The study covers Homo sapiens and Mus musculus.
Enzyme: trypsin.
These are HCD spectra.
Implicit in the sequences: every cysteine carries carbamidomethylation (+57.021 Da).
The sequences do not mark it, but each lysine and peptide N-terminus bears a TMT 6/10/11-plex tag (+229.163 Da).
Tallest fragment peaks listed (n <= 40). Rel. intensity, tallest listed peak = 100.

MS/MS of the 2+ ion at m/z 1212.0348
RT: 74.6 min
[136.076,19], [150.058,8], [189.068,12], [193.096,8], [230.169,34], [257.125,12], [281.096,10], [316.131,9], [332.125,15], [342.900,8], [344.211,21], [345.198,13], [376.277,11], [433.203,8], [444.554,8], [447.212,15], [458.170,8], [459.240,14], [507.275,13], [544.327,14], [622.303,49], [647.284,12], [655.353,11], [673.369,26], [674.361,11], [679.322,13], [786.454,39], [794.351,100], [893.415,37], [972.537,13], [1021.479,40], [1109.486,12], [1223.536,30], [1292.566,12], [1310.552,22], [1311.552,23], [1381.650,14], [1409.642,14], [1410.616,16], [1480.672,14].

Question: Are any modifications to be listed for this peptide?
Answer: The answer is no.

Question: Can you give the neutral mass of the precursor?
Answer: Multiplying (m/z − 1.00728) by 2 gives a neutral mass of 2422.055 Da.

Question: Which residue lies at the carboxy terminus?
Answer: Methionine [M].

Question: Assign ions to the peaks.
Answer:
150.058  y1
281.096  y2
344.211  b1
507.275  b2
622.303  b3
679.322  b4
794.351  b5
893.415  b6
1021.479  b7
1223.536  b9
1310.552  b10
1409.642  b11
1480.672  b12
1292.566  b10-H2O
189.068  GM internal
257.125  AQG internal
136.076  Imm-Y
230.169  intact tag
1311.552  b10 iso1

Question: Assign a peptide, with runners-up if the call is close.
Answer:
  NYDGDVQSDSVAQGYGSLGMM, probability 99%

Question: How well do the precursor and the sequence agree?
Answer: Computed m/z 1212.0383, giving -2.9 ppm error.